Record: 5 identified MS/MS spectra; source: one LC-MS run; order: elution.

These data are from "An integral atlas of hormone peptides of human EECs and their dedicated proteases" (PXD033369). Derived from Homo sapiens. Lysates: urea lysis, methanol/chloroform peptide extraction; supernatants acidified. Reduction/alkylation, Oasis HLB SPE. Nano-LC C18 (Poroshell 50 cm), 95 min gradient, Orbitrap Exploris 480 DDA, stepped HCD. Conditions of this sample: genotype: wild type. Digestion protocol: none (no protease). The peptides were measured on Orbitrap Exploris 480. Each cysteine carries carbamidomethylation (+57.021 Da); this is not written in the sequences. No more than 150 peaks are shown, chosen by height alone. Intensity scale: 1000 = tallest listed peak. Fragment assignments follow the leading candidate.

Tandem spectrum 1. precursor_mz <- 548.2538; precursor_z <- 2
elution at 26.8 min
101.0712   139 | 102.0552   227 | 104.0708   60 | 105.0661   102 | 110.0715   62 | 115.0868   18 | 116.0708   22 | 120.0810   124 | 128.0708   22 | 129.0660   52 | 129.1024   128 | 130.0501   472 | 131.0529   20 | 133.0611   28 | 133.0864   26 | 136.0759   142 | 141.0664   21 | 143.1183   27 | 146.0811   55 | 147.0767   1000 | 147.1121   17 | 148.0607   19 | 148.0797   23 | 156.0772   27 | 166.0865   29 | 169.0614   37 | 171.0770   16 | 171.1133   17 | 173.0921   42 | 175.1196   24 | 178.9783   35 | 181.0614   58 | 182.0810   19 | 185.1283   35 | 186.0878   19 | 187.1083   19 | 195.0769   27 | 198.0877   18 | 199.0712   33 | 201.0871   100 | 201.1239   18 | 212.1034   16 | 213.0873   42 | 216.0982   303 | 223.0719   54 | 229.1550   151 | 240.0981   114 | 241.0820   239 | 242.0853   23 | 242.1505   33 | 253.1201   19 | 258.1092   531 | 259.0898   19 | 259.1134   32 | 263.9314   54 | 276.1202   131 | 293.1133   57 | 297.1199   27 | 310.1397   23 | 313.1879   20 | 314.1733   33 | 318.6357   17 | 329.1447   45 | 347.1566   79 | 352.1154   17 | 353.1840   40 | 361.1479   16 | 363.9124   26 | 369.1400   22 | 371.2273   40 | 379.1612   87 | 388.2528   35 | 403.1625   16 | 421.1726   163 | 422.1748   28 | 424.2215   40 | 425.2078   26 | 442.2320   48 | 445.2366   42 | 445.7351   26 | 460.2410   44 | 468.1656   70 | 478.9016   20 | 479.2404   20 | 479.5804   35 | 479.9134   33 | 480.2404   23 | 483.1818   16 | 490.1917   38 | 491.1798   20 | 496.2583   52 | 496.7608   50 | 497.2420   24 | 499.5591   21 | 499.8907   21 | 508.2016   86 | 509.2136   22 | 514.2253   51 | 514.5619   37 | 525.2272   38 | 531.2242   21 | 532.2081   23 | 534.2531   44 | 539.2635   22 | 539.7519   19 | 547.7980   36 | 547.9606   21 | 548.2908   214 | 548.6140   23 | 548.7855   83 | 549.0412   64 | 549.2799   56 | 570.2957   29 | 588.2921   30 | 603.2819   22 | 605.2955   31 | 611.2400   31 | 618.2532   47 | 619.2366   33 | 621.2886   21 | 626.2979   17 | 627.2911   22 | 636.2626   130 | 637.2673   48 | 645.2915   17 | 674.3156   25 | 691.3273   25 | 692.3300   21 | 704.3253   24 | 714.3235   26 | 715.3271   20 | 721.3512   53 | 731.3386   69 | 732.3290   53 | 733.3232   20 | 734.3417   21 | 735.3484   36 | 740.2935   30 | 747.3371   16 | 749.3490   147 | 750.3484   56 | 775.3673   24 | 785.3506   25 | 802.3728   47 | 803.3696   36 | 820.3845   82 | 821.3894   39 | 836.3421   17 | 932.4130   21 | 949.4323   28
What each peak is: 147.08 is y1, 276.12 is y2, 347.16 is y3, 460.24 is y4, 216.10 is b2, 379.16 is b3, 508.20 is b4, 636.26 is b5, 749.35 is b6, 820.38 is b7, 949.43 is b8, 129.07 is y1-H2O, 130.05 is y1-NH3, 258.11 is y2-H2O, 259.09 is y2-NH3, 329.14 is y3-H2O, 442.23 is y4-H2O, 198.09 is b2-H2O, 199.07 is b2-NH3, 361.15 is b3-H2O, 490.19 is b4-H2O, 491.18 is b4-NH3, 618.25 is b5-H2O, 619.24 is b5-NH3, 731.34 is b6-H2O, 802.37 is b7-H2O, 721.35 is a6, 173.09 is int(AE-CO), 185.13 is int(LA), 201.09 is int(AE), 242.15 is int(QL), 293.11 is int(YE), 313.19 is int(QLA), 314.17 is int(LAE), 403.16 is int(QYE-H2O), 421.17 is int(QYE), 534.25 is int(YEQL), 101.07 is immonium Q, 102.06 is immonium E, 136.08 is immonium Y, 131.05 is y1-NH3 M+1, 148.08 is y1 M+1, 259.11 is y2-H2O M+1, 422.17 is int(QYE) M+1, 637.27 is b5 M+1, 750.35 is b6 M+1, 803.37 is b7-H2O M+1, 821.39 is b7 M+1
Peptide: SQYEQLAEQ
Conf.: 98%
Cleavages seen: 7 of 8 | Measured neutral mass: 1094.493 Da

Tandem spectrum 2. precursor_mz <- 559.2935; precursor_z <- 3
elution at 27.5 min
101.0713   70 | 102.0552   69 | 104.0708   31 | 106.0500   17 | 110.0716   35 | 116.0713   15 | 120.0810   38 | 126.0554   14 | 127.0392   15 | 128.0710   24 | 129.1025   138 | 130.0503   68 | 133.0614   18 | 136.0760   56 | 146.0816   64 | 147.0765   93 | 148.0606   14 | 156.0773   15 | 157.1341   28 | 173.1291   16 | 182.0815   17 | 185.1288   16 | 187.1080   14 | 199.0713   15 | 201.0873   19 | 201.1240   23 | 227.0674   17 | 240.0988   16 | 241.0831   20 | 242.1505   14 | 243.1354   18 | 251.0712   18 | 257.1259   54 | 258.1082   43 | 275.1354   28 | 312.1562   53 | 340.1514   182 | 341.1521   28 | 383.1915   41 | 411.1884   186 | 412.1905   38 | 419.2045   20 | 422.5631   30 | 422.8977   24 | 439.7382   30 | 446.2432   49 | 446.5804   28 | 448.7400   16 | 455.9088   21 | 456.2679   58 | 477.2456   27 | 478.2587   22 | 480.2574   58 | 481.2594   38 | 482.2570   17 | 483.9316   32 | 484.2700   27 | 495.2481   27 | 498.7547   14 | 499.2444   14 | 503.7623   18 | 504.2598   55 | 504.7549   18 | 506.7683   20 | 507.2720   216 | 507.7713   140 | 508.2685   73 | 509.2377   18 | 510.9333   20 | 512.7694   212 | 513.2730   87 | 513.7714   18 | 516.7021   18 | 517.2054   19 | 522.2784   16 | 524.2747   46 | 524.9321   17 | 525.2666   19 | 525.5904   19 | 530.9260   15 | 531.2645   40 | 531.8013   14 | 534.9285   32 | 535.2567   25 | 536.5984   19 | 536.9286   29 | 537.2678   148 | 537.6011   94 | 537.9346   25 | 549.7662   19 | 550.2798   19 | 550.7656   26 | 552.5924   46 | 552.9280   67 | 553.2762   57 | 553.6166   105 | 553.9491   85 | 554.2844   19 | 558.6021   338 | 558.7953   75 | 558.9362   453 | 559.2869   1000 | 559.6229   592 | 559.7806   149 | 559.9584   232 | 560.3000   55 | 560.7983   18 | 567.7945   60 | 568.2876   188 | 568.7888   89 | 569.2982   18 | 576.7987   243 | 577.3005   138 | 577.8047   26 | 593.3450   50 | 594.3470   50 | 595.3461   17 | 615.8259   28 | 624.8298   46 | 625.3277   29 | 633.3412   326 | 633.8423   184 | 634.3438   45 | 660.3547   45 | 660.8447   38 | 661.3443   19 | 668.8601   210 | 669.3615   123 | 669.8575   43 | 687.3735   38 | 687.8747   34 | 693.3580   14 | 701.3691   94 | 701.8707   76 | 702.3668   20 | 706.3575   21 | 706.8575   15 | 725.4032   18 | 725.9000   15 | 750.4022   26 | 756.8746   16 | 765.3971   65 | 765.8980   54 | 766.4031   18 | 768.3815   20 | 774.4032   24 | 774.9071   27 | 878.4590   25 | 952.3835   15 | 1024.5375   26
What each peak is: 147.08 is y1, 275.14 is y2, 768.38 is y6, 448.74 is y7^2, 1024.54 is y9, 512.77 is y9^2, 576.80 is y10^2, 633.34 is y11^2, 668.86 is y12^2, 446.24 is y12^3, 725.40 is y13^2, 522.28 is y14^3, 227.07 is b2, 340.15 is b3, 411.19 is b4, 524.27 is b5, 701.37 is b13^2, 765.40 is b14^2, 130.05 is y1-NH3, 257.13 is y2-H2O, 258.11 is y2-NH3, 878.46 is y7-H2O, 439.74 is y7-H2O^2, 503.76 is y9-H2O^2, 504.26 is y9-NH3^2, 567.79 is y10-H2O^2, 568.29 is y10-NH3^2, 624.83 is y11-NH3^2, 774.40 is y14-NH3^2, 199.07 is a2, 312.16 is a3, 383.19 is a4, 553.62 is precursor-NH3^3, 559.29 is precursor^3, 157.13 is int(LA-CO), 185.13 is int(LA), 242.15 is int(LQ), 101.07 is immonium Q, 102.06 is immonium E, 110.07 is immonium H, 341.15 is b3 M+1, 412.19 is b4 M+1, 446.58 is y12^3 M+1, 513.27 is y9^2 M+1, 513.77 is y9^2 M+2, 553.95 is precursor-NH3^3 M+1, 554.28 is precursor-NH3^3 M+2, 559.62 is precursor^3 M+1, 559.96 is precursor^3 M+2, 568.79 is y10-NH3^2 M+1, 577.30 is y10^2 M+1, 577.80 is y10^2 M+2, 625.33 is y11-NH3^2 M+1, 633.84 is y11^2 M+1, 634.34 is y11^2 M+2, 669.36 is y12^2 M+1, 669.86 is y12^2 M+2, 701.87 is b13^2 M+1, 702.37 is b13^2 M+2, 725.90 is y13^2 M+1, 765.90 is b14^2 M+1, 766.40 is b14^2 M+2, 774.91 is y14-NH3^2 M+1
Peptide: [Gln->pyro-Glu]-QDLALQGAKERAHQQ
Conf.: 99%
Cleavages seen: 10 of 14 | Measured neutral mass: 1674.859 Da

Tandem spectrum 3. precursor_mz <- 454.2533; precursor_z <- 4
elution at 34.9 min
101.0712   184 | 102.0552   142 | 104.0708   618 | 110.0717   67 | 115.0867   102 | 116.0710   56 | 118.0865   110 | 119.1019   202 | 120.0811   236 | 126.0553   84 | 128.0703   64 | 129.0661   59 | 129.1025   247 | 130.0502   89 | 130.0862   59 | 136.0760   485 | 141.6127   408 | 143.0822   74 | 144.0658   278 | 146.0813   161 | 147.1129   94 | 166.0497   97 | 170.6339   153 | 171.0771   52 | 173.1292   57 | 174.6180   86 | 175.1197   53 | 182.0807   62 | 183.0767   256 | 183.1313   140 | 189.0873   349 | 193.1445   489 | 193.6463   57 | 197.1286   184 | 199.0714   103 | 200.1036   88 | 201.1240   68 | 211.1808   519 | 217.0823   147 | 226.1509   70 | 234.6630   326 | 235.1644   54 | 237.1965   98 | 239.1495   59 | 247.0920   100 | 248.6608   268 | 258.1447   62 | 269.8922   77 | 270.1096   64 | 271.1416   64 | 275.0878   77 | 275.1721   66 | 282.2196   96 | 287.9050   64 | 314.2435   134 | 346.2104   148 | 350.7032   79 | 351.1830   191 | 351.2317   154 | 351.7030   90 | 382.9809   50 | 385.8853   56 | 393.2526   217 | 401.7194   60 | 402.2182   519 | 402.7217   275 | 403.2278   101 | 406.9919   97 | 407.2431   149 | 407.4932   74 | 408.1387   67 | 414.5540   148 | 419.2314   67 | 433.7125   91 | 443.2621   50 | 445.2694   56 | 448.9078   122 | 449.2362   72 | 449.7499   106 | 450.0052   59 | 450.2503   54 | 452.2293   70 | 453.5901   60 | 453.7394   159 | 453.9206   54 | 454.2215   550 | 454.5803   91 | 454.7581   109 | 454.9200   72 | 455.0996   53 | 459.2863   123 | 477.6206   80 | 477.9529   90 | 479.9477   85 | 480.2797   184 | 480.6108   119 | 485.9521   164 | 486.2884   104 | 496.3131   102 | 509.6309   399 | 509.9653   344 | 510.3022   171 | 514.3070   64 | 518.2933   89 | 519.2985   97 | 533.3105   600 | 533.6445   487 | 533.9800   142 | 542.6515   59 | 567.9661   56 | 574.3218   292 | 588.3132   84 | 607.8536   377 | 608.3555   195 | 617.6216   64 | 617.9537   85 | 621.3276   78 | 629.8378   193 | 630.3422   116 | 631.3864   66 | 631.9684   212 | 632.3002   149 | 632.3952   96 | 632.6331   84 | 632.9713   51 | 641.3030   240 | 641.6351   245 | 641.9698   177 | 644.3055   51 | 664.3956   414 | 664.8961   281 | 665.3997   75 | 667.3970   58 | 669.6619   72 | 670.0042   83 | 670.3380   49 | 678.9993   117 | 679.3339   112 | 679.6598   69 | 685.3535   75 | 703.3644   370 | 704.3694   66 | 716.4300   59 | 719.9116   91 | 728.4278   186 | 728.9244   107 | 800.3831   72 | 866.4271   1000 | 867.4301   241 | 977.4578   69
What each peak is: 588.31 is y6, 607.85 is y11^2, 664.40 is y12^2, 443.26 is y12^3, 728.43 is y13^2, 485.95 is y13^3, 509.63 is y14^3, 533.31 is y15^3, 217.08 is b2, 143.08 is y2-H2O, 719.91 is y13-NH3^2, 199.07 is b2-H2O, 270.11 is b3-H2O, 189.09 is a2, 449.75 is precursor-H2O^4, 101.07 is immonium Q, 102.06 is immonium E, 450.01 is precursor-H2O^4 M+1, 486.29 is y13^3 M+1, 509.97 is y14^3 M+1, 510.30 is y14^3 M+2, 533.64 is y15^3 M+1, 533.98 is y15^3 M+2, 608.36 is y11^2 M+1, 664.90 is y12^2 M+1, 665.40 is y12^2 M+2, 728.92 is y13^2 M+1
Peptide: DTAAQITQRKLEAARAA
Conf.: 90%
Cleavages seen: 6 of 16 | Measured neutral mass: 1812.984 Da

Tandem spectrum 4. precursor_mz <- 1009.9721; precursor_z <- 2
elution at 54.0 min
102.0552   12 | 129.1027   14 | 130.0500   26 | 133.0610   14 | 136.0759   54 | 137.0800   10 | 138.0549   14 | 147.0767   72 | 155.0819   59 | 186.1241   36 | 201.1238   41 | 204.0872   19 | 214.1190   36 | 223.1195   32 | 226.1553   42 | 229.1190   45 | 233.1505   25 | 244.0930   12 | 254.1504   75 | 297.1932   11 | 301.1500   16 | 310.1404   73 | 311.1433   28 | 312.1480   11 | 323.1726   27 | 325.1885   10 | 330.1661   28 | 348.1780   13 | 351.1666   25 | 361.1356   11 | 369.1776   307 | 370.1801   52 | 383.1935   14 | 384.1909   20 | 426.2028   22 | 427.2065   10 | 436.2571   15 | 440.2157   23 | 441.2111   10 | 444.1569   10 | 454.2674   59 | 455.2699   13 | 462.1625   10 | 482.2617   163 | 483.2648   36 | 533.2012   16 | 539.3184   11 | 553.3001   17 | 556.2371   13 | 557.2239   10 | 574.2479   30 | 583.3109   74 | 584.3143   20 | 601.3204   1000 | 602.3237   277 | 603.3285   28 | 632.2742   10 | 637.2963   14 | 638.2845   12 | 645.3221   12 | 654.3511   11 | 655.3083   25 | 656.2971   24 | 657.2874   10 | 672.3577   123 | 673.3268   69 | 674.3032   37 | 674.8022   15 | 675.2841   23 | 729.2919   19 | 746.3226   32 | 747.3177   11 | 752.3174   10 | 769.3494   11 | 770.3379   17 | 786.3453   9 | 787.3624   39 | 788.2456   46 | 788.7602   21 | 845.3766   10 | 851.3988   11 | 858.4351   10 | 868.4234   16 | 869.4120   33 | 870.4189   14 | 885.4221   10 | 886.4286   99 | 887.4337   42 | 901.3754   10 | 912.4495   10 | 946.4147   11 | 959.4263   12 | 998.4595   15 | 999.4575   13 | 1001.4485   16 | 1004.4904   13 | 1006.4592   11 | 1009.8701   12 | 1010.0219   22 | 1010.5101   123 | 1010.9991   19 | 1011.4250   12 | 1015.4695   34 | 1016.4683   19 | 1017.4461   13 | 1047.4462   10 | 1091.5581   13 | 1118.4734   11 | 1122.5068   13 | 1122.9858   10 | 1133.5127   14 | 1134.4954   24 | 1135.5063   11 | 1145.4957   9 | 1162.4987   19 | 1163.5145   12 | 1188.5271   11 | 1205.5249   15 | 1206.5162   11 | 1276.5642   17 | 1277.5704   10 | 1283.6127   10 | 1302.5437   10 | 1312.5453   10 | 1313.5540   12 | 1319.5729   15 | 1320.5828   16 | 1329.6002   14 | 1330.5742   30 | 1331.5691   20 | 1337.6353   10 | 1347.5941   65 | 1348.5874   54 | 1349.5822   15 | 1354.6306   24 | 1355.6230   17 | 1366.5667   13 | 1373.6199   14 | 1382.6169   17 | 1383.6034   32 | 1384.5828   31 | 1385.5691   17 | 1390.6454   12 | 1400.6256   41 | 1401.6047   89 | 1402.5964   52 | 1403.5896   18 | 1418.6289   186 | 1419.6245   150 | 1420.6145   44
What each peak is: 233.15 is y2, 348.18 is y3, 601.32 is y6, 672.36 is y7, 1004.49 is y10, 1133.51 is y11, 214.12 is b2, 301.15 is b3, 574.25 is b6, 673.33 is b7, 787.36 is b8, 886.43 is b9, 1015.47 is b10, 1162.50 is b11, 1276.56 is b12, 1347.59 is b13, 1418.63 is b14, 102.06 is y1-H2O, 330.17 is y3-H2O, 583.31 is y6-H2O, 654.35 is y7-H2O, 384.19 is b4-H2O, 441.21 is b5-H2O, 556.24 is b6-H2O, 557.22 is b6-NH3, 655.31 is b7-H2O, 656.30 is b7-NH3, 769.35 is b8-H2O, 770.34 is b8-NH3, 868.42 is b9-H2O, 869.41 is b9-NH3, 998.46 is b10-NH3, 1145.50 is b11-NH3, 1330.57 is b13-NH3, 1354.63 is b14-CH4SO, 1400.63 is b14-H2O, 1401.60 is b14-NH3, 186.12 is a2, 645.32 is a7, 858.44 is a9, 1001.45 is precursor-NH3^2, 155.08 is int(PG), 201.12 is int(VE-CO), 229.12 is int(VE), 254.15 is int(PGV), 325.19 is int(APGV), 361.14 is int(STGD), 369.18 is int(PGVD), 482.26 is int(PGVDL), 370.18 is int(PGVD) M+1, 483.26 is int(PGVDL) M+1, 584.31 is y6-H2O M+1, 602.32 is y6 M+1, 603.33 is y6 M+2, 870.42 is b9-NH3 M+1, 887.43 is b9 M+1, 999.46 is b10-NH3 M+1, 1016.47 is b10 M+1, 1277.57 is b12 M+1, 1331.57 is b13-NH3 M+1, 1348.59 is b13 M+1, 1349.58 is b13 M+2, 1355.62 is b14-CH4SO M+1, 1402.60 is b14-NH3 M+1, 1403.59 is b14-NH3 M+2, 1419.62 is b14 M+1
Peptide: NVSTGDVNVEM[Oxidation]NAAPGVDLT
Conf.: 99%
Cleavages seen: 13 of 19 | Measured neutral mass: 2017.930 Da

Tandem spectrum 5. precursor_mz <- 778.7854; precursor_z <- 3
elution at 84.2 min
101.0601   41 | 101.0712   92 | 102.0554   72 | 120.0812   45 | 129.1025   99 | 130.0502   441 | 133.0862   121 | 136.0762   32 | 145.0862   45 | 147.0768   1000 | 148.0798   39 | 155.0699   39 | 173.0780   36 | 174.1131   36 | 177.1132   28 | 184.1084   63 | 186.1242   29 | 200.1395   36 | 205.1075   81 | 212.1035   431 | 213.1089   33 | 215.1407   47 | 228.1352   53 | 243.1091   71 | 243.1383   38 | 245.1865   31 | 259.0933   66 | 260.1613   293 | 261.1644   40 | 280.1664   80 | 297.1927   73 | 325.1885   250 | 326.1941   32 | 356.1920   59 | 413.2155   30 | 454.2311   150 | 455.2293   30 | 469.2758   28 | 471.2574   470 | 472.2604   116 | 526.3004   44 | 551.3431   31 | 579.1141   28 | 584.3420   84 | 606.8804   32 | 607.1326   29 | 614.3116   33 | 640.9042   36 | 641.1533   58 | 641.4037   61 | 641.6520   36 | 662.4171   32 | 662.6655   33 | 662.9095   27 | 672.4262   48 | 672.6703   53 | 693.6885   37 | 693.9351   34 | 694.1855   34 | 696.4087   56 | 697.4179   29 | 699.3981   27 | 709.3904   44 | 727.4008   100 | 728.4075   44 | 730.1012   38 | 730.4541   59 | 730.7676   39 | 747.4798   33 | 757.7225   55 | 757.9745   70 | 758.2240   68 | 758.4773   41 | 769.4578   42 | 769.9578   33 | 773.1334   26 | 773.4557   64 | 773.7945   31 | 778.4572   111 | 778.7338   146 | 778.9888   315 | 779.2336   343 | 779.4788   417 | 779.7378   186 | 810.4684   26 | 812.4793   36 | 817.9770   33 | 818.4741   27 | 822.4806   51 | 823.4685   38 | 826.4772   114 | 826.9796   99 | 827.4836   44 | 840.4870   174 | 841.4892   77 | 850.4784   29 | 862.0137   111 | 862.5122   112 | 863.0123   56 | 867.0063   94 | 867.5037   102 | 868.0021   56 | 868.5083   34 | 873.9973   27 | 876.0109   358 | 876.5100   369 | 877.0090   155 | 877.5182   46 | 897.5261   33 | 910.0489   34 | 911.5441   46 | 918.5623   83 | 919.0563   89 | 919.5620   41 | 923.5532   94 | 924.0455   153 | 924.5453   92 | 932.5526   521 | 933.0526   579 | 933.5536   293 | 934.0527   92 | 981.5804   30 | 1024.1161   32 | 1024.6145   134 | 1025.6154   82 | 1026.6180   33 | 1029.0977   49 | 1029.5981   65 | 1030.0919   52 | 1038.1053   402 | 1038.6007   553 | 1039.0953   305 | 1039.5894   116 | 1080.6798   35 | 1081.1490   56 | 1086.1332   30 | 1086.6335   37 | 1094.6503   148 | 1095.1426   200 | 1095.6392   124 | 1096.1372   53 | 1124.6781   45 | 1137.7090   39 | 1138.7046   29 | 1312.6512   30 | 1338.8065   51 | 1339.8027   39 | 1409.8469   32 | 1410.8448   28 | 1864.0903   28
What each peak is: 147.08 is y1, 260.16 is y2, 471.26 is y4, 584.34 is y5, 259.09 is b2, 614.31 is b5, 727.40 is b6, 840.49 is b7, 1124.68 is b10, 1338.81 is b12, 1409.85 is b13, 769.46 is b14^2, 826.48 is b16^2, 876.01 is b17^2, 1864.09 is b18, 932.55 is b18^2, 1038.11 is b20^2, 1094.65 is b21^2, 130.05 is y1-NH3, 243.14 is y2-NH3, 356.19 is y3-H2O, 454.23 is y4-NH3, 709.39 is b6-H2O, 822.48 is b7-H2O, 823.47 is b7-NH3, 867.01 is b17-H2O^2, 923.55 is b18-H2O^2, 924.05 is b18-NH3^2, 1029.10 is b20-H2O^2, 1086.13 is b21-NH3^2, 102.06 is a1, 184.11 is int(PN-CO), 186.12 is int(GK), 200.14 is int(LN-CO), 212.10 is int(PN), 215.14 is int(TI), 228.14 is int(LN), 243.11 is int(QGG), 325.19 is int(LPN), 101.07 is immonium Q, 148.08 is y1 M+1, 213.11 is int(PN) M+1, 261.16 is y2 M+1, 326.19 is int(LPN) M+1, 472.26 is y4 M+1, 728.41 is b6 M+1, 769.96 is b14^2 M+1, 826.98 is b16^2 M+1, 827.48 is b16^2 M+2, 841.49 is b7 M+1, 867.50 is b17-H2O^2 M+1, 868.00 is b17-H2O^2 M+2, 868.51 is b17-H2O^2 M+3, 876.51 is b17^2 M+1, 877.01 is b17^2 M+2, 877.52 is b17^2 M+3, 924.55 is b18-NH3^2 M+1, 933.05 is b18^2 M+1, 933.55 is b18^2 M+2, 934.05 is b18^2 M+3, 1029.60 is b20-H2O^2 M+1, 1030.09 is b20-H2O^2 M+2, 1038.60 is b20^2 M+1, 1039.10 is b20^2 M+2, 1039.59 is b20^2 M+3, 1086.63 is b21-NH3^2 M+1, 1095.14 is b21^2 M+1, 1095.64 is b21^2 M+2, 1096.14 is b21^2 M+3, 1339.80 is b12 M+1, 1410.84 is b13 M+1
Peptide: EELNKLLGKVTIAQGGVLPNIQ
Conf.: 99%
Cleavages seen: 13 of 21 | Measured neutral mass: 2333.334 Da